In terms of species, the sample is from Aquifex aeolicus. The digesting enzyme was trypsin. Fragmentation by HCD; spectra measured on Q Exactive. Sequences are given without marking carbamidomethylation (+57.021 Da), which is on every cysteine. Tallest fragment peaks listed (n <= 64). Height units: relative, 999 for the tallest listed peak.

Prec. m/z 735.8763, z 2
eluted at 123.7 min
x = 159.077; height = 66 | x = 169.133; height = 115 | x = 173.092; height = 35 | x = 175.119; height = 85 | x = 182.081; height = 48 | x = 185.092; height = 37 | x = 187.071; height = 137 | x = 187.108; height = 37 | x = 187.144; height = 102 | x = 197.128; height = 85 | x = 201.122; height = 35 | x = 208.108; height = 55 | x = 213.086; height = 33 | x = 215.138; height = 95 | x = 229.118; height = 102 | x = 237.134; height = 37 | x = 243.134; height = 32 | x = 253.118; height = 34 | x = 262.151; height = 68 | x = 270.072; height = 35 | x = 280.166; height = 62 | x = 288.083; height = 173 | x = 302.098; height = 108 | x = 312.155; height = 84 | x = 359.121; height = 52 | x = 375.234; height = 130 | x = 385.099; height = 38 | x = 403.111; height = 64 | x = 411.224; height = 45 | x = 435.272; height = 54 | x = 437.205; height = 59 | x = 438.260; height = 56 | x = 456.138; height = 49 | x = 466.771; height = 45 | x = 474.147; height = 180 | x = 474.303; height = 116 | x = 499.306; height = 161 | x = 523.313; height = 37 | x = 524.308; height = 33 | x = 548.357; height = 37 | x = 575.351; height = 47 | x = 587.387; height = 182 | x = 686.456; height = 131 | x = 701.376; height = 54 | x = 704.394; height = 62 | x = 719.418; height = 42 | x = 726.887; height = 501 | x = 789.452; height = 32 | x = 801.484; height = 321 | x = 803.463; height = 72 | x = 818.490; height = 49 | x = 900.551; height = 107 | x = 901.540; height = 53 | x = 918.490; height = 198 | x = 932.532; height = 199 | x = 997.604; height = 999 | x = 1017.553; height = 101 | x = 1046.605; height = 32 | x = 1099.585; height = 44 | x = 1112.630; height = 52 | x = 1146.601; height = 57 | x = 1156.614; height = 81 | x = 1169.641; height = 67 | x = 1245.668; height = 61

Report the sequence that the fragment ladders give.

The precursor is at m/z 735.8763, its charge is 2+, and its neutral mass is 1469.738 Da.

y ions read from the C-terminal end; the starting point is water plus a proton (19.018):
y1 175.119: +156.101 = R
y2 262.151: +87.032 = S
y3 375.234: +113.083 = L/I
y4 474.303: +99.069 = V
y5 587.387: +113.084 = L/I
y6 686.456: +99.069 = V
y7 801.484: +115.028 = D
y8 900.551: +99.067 = V
y9 997.604: +97.053 = P
y10 1112.630: +115.026 = D
MH+ - last y ion: 358.12 = a gap, not read here

For the b series, read from the N-terminus and start from a proton (1.007):
b 187.071: +186.064 = perhaps W, or A + D, or E + G (order unknown)
b 302.098: +115.027 = D
b 359.121: +57.023 = G
b 474.147: +115.026 = D

Putting the steps together: [186.064]DGDPVDVLVLSR. This is not a full sequence. I and L are not distinguished.

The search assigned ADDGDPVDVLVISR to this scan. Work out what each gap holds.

186.064 = AD (calculated 186.064)
Whole peptide: calculated 1469.736 Da, measured 1469.738.

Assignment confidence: 99%
Peaks accounted for:
159.077 a_2
169.133 internal-PV-CO
175.119 y_1
185.092 internal-DP-CO
187.071 b_2
197.128 internal-PV
201.122 internal-IS
213.086 internal-DP
262.151 y_2
288.083 internal-DDG
302.098 b_3
312.155 internal-DPV
359.121 b_4
375.234 y_3
403.111 internal-DDGD
411.224 internal-PVDV
456.138 b_5-H2O
474.147 b_5
474.303 y_4
499.306 y_9 2+
524.308 internal-PVDVL
587.387 y_5
686.456 y_6
801.484 y_7
900.551 y_8
997.604 y_9
1112.630 y_10